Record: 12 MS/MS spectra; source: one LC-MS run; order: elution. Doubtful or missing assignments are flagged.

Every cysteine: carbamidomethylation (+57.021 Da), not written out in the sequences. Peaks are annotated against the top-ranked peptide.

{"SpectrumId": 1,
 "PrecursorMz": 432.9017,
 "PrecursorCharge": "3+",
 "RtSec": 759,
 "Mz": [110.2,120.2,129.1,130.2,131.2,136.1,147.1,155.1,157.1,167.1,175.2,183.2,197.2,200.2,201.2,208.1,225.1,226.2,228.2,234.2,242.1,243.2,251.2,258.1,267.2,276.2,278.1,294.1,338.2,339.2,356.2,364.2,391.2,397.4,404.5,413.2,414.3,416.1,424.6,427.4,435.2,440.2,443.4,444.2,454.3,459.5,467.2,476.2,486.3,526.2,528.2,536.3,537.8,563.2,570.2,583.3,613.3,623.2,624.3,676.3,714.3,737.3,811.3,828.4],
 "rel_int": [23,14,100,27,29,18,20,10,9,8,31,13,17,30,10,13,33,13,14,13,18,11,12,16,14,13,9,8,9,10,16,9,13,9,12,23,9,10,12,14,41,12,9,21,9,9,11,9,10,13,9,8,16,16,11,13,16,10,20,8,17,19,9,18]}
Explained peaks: 147.1: y1 +K; 276.2: y2 +E; 413.2: y3 +H; 526.2: y4 +L; 613.3: y5 +S; 714.3: y6 +T; 828.4: y7 +N; 528.2: y9 2+ +NL; 242.1: b2 +LQ; 356.2: b3 +N; 583.3: b5 +LN; 129.1: y1-H2O; 258.1: y2-H2O; 225.1: b2-NH3
First choice: LQNLNTSLHEK (99%)
Molecular formula: C55H93N17O19
Precursor error: -0.1 ppm
Taxon: Drosophila melanogaster

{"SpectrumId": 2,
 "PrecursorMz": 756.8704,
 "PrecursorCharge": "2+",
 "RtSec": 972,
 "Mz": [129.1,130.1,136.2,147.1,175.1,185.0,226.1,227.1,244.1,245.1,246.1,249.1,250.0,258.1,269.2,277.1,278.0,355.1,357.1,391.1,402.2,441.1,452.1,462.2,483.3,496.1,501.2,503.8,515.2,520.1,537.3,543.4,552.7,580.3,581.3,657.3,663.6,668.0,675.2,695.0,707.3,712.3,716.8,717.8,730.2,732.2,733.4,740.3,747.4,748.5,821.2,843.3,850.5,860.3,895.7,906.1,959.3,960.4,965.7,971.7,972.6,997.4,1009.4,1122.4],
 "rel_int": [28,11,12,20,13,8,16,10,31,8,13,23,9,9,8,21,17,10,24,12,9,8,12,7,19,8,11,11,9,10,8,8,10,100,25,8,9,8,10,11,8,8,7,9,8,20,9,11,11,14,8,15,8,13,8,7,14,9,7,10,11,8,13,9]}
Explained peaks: 147.1: y1 +K; 483.3: y5; 580.3: y6 +P; 462.2: y9 2+ +QVD; 1009.4: y10 +S; 244.1: b2 +DQ; 357.1: b3 +L; 129.1: y1-H2O; 226.1: b2-H2O; 581.3: y6 13C
First choice: DQLM[Oxidation]SQVDPPPAAK (90%)
Molecular formula: C64H105N17O23S
Precursor error: -1.8 ppm
Taxon: Drosophila melanogaster

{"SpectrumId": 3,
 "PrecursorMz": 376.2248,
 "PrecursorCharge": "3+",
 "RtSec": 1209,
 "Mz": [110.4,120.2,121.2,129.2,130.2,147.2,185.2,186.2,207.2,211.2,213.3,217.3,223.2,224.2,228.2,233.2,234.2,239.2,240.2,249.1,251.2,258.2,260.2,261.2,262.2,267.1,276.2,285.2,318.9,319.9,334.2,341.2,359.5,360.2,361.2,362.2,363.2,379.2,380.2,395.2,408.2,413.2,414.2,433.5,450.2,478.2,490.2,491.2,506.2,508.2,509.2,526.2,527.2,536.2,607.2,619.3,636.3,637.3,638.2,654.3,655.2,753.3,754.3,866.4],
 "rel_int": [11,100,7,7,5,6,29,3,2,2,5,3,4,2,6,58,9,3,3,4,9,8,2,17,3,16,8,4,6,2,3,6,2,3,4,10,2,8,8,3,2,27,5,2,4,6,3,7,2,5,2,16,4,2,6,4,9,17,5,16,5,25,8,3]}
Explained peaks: no assignments
First choice: none found

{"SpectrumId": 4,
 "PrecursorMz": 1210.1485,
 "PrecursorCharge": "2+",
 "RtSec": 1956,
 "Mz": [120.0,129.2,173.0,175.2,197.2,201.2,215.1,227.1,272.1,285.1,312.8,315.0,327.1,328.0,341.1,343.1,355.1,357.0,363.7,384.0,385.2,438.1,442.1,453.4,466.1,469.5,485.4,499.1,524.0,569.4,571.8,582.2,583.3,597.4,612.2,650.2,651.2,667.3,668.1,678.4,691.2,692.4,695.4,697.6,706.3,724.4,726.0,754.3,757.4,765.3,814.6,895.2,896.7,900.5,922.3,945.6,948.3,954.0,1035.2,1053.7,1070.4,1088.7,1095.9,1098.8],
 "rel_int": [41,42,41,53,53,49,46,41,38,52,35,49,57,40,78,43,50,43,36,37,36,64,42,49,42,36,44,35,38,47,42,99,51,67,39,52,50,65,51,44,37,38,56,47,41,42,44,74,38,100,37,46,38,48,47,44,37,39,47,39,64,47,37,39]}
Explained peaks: no assignments
First choice: none found

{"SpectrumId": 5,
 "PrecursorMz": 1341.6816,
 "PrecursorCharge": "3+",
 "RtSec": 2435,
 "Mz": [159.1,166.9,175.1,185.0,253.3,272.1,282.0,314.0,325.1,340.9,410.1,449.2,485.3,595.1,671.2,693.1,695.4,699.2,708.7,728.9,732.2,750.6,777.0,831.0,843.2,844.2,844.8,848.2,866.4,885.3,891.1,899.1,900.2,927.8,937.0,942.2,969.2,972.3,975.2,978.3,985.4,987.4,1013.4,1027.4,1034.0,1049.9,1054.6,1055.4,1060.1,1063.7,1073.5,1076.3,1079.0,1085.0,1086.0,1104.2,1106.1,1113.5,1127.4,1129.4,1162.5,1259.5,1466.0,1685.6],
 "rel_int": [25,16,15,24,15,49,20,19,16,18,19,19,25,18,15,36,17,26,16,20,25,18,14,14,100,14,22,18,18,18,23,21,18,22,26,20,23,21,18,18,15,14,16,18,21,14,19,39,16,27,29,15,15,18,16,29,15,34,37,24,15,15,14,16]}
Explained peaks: 175.1: y1 +R; 272.1: y2 +P; 699.2: y6; 885.3: y7 +W; 972.3: y8 +S; 1073.5: y9 +T; 1685.6: y15; 843.2: y15 2+; 985.4: y18 2+ +VAL; 595.1: y5-NH3; 1055.4: y9-H2O; 693.1: b7-H2O; 185.0: a2; 159.1: imm(W)
First choice: VLGTPNEDSWPGVSHLSDYVALPSFPAITSWSQLVPR (85%); or something unlisted (15%)
Molecular formula: C185H276N46O55
Precursor error: +0.4 ppm
Taxon: Drosophila melanogaster

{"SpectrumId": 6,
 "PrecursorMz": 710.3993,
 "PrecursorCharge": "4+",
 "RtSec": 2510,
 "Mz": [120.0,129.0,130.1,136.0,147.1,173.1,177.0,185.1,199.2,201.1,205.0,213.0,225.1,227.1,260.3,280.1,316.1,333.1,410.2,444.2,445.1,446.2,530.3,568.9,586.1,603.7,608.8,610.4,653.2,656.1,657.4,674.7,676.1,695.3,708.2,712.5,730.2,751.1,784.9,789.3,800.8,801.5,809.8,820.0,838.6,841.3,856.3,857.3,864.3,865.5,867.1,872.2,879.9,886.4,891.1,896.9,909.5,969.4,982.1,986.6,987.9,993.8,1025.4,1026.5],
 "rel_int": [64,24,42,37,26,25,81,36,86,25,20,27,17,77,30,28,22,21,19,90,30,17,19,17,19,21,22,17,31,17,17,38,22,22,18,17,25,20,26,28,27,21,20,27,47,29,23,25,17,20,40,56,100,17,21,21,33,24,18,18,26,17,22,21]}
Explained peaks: no assignments
First choice: not identified

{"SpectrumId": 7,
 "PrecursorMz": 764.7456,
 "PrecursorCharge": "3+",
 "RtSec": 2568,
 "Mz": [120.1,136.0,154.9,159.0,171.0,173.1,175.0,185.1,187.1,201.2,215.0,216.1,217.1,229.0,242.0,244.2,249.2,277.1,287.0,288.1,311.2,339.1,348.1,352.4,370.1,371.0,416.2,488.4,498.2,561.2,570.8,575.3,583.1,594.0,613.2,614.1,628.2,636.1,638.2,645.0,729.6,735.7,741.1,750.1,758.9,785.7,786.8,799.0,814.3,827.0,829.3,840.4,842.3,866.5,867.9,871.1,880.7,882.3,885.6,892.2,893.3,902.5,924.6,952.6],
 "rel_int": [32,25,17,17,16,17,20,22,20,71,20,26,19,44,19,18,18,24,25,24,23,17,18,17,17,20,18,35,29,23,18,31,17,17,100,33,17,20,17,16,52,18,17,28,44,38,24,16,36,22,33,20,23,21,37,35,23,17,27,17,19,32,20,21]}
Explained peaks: no assignments
First choice: no confident match

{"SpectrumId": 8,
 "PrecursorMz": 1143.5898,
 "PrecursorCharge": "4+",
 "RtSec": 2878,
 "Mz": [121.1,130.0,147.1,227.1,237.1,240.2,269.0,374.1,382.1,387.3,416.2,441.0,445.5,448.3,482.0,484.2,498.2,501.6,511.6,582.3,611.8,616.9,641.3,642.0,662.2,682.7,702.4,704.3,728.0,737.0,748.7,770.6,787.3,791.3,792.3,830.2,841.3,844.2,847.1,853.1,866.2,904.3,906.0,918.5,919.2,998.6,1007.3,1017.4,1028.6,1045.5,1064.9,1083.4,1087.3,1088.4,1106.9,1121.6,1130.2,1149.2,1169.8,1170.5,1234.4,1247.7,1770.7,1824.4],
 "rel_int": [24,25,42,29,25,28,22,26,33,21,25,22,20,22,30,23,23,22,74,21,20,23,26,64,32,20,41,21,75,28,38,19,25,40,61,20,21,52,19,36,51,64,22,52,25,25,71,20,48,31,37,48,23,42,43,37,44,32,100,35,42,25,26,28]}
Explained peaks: no assignments
First choice: none found

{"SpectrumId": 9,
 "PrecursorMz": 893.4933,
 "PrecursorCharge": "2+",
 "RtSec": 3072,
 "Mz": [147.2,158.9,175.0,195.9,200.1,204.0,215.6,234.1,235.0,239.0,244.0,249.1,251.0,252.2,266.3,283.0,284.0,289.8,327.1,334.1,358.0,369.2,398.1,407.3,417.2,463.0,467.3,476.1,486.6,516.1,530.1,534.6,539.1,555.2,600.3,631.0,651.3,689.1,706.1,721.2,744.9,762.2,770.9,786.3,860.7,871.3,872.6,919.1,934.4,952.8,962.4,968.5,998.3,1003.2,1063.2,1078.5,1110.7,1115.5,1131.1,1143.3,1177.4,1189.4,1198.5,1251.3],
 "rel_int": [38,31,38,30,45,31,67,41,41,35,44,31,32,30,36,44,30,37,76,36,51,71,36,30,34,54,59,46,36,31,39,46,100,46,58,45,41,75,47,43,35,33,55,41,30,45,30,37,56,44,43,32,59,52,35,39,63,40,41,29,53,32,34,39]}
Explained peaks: 175.0: y1 +R; 369.2: y3 +PP; 998.3: y9; 689.1: b5; 1189.4: b10
First choice: YQLRKVMVNGDIPPR (35%); or something unlisted (65%)

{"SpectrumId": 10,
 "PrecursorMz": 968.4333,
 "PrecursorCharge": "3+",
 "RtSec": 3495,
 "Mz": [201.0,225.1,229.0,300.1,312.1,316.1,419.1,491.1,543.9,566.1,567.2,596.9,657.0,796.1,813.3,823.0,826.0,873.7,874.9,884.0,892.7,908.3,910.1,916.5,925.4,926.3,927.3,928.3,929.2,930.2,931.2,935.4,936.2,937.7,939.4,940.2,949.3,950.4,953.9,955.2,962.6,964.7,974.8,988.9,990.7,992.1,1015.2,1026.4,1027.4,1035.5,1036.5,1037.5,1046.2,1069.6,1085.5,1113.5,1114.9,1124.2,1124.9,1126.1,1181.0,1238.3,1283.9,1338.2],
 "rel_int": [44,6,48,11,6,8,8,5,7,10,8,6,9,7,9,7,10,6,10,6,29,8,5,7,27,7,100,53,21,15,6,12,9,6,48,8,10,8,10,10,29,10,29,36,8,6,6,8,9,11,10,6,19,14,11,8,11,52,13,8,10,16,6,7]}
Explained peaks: no assignments
First choice: unidentified

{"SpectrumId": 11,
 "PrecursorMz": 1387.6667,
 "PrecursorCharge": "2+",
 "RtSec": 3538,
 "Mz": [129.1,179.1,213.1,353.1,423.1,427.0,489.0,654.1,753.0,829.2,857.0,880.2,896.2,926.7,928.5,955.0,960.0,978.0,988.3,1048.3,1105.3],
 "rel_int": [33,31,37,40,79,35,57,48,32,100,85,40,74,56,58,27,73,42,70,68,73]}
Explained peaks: 1048.3: y9; 1105.3: y10 +G; 213.1: b2 +VI
First choice: VIYAVNAGGDEHTDLNGVQYDADPLK (50%); or something unlisted (50%)

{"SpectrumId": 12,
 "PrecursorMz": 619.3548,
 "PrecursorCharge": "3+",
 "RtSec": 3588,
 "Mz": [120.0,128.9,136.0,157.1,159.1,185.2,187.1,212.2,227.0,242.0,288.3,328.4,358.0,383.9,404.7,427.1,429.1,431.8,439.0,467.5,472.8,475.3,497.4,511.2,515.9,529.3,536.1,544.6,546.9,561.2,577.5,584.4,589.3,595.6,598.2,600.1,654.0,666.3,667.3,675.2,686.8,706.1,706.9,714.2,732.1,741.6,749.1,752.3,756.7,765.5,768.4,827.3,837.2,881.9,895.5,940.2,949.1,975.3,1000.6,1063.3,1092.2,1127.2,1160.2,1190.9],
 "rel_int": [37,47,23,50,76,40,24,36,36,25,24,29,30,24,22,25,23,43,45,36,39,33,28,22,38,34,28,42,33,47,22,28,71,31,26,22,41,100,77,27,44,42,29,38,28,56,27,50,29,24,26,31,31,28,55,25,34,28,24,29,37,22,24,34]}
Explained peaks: no assignments
First choice: not identified

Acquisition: Organisms in this study: Drosophila melanogaster and Homo sapiens. Conditions of this sample: strain: S2. The peptides result from digestion with trypsin. Acquisition instrument: Orbitrap Fusion. The fragment scans are low resolution (about ±0.5 m/z).